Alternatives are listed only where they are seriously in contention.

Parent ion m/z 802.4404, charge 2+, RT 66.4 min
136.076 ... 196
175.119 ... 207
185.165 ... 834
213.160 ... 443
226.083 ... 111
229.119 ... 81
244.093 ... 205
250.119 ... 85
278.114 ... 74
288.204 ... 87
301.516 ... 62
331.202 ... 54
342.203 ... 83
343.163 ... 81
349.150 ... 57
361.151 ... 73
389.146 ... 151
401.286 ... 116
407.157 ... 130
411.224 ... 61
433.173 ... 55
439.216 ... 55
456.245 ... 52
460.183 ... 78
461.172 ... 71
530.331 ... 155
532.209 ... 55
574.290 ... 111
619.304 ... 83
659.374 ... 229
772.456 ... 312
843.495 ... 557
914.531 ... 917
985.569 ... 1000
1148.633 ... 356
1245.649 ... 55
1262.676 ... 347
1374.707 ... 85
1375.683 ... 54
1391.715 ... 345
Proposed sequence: LVENYAAALEEILR, firm
Modified residues: none
Monoisotopic mass: 1602.8617 Da
Precursor error: +2.8 ppm
Backbone bonds with an ion: 12 of 13
Source protein: Large ribosomal subunit protein uL1 (rplA, A0ABY6I9X2)
Species: Streptomyces peucetius
Stretches of unproven order: L1-V2
Labelled peaks: 136.076 (Imm-Y) | 175.119 (y1) | 185.165 (a2) | 213.160 (b2) | 226.083 (int(EN-H2O)) | 229.119 (int(VE)) | 244.093 (int(EN)) | 250.119 (int(NY-CO)) | 278.114 (int(NY)) | 288.204 (y2) | 342.203 (b3) | 343.163 (int(VEN)) | 349.150 (int(NYA)) | 389.146 (int(ENY-H2O)) | 401.286 (y3) | 407.157 (int(ENY)) | 439.216 (b4-NH3) | 456.245 (b4) | 530.331 (y4) | 619.304 (b5) | 659.374 (y5) | 772.456 (y6) | 843.495 (y7) | 914.531 (y8) | 985.569 (y9) | 1148.633 (y10) | 1245.649 (y11-NH3) | 1262.676 (y11) | 1391.715 (y12)

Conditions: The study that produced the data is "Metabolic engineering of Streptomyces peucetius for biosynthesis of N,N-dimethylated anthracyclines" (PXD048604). Sample organism: Streptomyces peucetius subsp. caesius. Peptides were produced with trypsin as the protease. Acquired on Q Exactive HF with HCD.